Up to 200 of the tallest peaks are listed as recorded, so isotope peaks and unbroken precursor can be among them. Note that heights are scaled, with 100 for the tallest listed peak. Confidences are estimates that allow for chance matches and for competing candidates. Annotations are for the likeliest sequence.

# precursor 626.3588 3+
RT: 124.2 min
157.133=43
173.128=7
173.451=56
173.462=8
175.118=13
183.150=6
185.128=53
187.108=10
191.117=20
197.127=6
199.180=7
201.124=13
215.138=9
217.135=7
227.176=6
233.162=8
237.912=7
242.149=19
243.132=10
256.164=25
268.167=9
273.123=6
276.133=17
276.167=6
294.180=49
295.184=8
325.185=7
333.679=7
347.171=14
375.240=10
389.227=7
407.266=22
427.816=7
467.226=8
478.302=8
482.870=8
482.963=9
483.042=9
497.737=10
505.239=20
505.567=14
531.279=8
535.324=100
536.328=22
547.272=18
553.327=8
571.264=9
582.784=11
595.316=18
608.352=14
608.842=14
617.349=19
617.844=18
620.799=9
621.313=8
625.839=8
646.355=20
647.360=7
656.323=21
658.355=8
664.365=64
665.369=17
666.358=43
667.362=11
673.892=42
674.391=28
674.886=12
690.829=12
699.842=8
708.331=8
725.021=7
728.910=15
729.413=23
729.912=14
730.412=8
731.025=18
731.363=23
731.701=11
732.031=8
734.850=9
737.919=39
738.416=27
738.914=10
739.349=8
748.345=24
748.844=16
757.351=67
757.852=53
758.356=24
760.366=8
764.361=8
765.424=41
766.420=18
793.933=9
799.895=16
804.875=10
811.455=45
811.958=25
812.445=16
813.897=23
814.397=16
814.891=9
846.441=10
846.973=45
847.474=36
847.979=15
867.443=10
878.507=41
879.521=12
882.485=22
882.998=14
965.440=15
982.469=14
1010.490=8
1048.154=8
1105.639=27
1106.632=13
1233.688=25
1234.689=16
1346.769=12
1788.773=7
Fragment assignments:
ion	m/z
b2	185.128
y14^2+	846.973
y13^2+	811.455
a2	157.133
y5	666.358
y11^2+	673.892
y6	765.424
y7	878.507
y12^2+	737.919
y14^2+ M+1	847.474
y11^2+ M+1	674.391
y9	1105.639
y12^2+ M+1	738.416
b3	256.164
y13^2+ M+1	811.958
y10	1233.688
y12-NH3^2+	729.413
y15^2+	882.485
y10^2+	617.349
y4	595.316
y10 M+1	1234.689
y12-H2O^2+	728.910
y14^2+ M+2	847.979
int. AFQ	347.171
y12-NH3^2+ M+1	729.912
y10-H2O^2+	608.352
y10-NH3^2+	608.842
y1	175.118
y11^2+ M+2	674.886
y11	1346.769
y5 M+1	667.362
y12^2+ M+2	738.914
y12-NH3^2+ M+2	730.412
y9^2+	553.327
y5^2+	333.679
Proposed sequence: LAAFQIQNLLVAYKER (99%)
Modified residues: none
Explained intensity: 39%
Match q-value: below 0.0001
Neutral mass: 1876.055 Da
Order not shown by the fragments: N8-L9, Y13-E15

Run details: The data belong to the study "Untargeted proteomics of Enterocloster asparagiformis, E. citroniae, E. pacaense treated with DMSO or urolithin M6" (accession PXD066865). The sample: material: cell lysate; treatment: vehicle (DMSO); time: 4 h. Proteins were digested with trypsin. What were the spectra measured on? Orbitrap Fusion.